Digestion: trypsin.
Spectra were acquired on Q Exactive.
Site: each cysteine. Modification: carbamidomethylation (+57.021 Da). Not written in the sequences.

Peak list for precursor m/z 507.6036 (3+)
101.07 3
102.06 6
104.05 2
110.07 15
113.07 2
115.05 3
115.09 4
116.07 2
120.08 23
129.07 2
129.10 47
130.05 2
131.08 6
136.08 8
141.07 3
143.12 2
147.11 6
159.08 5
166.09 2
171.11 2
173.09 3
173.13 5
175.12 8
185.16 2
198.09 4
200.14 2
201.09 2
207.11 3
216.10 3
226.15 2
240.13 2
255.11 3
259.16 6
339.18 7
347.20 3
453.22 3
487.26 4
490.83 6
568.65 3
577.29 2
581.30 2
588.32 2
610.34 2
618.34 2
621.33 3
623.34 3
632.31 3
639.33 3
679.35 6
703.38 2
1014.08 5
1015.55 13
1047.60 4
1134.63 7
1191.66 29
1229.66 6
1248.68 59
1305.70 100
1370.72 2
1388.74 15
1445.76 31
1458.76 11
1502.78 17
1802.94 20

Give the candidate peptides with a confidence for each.
GGTGGGSVRIGSGGVFR (confidence 0.99)

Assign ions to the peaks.
1305.70 y14 | 1248.68 y13 | 1445.76 y16-H2O | 1191.66 y12 | 120.08 Imm-F | 1388.74 y15-H2O | 175.12 y1 | 1134.63 y11 | 131.08 int. GT-CO | 679.35 y7 | 159.08 int. GT | 1047.60 y10 | 198.09 b3-H2O | 255.11 b4-H2O | 216.10 b3 | 115.05 b2 | 141.07 int. GT-H2O | 171.11 int. IG | 143.12 int. IG-CO

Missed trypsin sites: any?
Missed cleavages: 1; C-terminal to R9.

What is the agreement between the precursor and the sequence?
Calculated m/z 507.6025 implies an error of +2.3 ppm.

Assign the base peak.
The peak at m/z 1305.70 is the ion y14, which here means the last 14 residues (GGGSVRIGSGGVFR), charge 1+.

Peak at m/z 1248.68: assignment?
m/z 1248.68: y13, the last 13 residues (GGSVRIGSGGVFR), charge 1+.